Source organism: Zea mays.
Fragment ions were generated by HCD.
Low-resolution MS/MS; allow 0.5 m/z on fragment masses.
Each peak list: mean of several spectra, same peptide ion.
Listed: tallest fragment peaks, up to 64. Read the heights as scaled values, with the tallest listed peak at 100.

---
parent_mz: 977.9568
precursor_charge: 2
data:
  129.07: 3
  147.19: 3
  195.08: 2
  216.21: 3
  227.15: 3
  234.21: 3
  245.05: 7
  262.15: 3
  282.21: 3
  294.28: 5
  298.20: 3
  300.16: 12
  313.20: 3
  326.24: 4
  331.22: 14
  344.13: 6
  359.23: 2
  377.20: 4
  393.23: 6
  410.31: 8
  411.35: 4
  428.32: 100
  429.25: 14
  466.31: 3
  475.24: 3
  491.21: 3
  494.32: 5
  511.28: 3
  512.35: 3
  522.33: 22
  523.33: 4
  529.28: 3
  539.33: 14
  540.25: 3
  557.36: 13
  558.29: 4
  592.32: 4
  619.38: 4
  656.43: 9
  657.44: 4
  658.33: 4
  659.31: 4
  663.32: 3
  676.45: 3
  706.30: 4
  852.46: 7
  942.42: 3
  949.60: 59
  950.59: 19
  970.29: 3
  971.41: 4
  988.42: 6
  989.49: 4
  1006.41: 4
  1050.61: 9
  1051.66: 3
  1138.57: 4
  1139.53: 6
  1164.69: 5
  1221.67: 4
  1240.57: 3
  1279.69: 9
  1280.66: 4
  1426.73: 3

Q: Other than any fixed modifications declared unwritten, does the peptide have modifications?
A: Yes, it bears oxidation on M6.

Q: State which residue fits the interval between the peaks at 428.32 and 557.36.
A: Observed difference: 129.04. Matching residue: glutamate (E). Residue mass: 129.04.

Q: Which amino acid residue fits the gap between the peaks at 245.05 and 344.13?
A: Between the peaks lies a gap of 99.08, matching valine (V), for which the residue mass is 99.07.

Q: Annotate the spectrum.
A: y1-H2O+ 129.07; y1+ 147.19; y2-H2O+ 216.21; b2-H2O+ 227.15; y2+ 234.21; b2+ 245.05; y3-H2O+ 313.20; b3-H2O+ 326.24; y3+ 331.22; b3+ 344.13; y4-H2O+ 410.31; y4+ 428.32; y4+ iso1 429.25; b5-H2O+ 511.28; b5-NH3+ 512.35; b5+ 529.28; y5-H2O+ 539.33; y5+ 557.36; y5+ iso1 558.29; y6+ 656.43; y6+ iso1 657.44; b6-H2O+ 658.33; b6-NH3+ 659.31; y8+ 852.46; y9+ 949.60; y9+ iso1 950.59; b9-H2O+ 988.42; b9+ 1006.41; y10+ 1050.61; y10+ iso1 1051.66; y11+ 1164.69; y12+ 1279.69; y12+ iso1 1280.66; y13+ 1426.73

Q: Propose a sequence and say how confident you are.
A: EDVANM[Oxidation]DNTPPVVEPPSK - 0.99